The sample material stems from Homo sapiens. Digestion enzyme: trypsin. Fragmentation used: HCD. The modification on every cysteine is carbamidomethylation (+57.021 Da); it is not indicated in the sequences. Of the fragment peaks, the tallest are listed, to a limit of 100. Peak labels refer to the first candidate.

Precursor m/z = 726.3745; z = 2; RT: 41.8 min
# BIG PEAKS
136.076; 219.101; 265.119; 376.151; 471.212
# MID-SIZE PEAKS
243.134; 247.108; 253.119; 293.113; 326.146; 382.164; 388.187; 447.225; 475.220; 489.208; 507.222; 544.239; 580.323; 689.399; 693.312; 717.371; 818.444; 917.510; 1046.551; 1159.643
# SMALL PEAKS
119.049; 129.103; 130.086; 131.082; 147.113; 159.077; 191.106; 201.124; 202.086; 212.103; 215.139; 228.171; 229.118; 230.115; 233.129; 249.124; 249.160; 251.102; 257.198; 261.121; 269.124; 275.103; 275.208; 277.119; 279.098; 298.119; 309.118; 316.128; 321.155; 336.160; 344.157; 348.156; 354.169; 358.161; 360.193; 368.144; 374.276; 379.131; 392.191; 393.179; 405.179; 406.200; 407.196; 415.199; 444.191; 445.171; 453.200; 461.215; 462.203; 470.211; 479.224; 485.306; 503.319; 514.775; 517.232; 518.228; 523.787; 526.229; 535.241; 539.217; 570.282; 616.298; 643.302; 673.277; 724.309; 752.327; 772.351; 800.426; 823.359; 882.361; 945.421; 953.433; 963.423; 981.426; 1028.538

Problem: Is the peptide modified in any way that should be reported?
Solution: No, there is none to report.

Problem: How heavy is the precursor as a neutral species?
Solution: A neutral mass of 1450.734 Da follows from (m/z − 1.00728) × 2.

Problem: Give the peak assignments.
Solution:
ion	m/z
y1-H2O	129.103
y1-NH3	130.086
immonium Y	136.076
y1	147.113
EV-CO internal	201.124
LE-CO internal	215.139
VK internal	228.171
EV internal	229.118
LE internal	243.134
y2-H2O	257.198
a2	265.119
b2-H2O	275.103
y2	275.208
b2	293.113
EW-H2O internal	298.119
EW internal	316.128
EVE internal	358.161
y3	374.276
b3-H2O	388.187
b3	406.200
VEW internal	415.199
EWE internal	445.171
y4-H2O	485.306
y4	503.319
y8-H2O^2	514.775
b4-H2O	517.232
b4	535.241
EVEW internal	544.239
y9^2	580.323
b5-H2O	616.298
y5	689.399
p-H2O^2	717.371
y6-H2O	800.426
y6	818.444
y7	917.510
y8-H2O	1028.538
y8	1046.551
y9	1159.643

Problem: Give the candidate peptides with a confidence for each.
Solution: EYLEVEWEVKK (99%)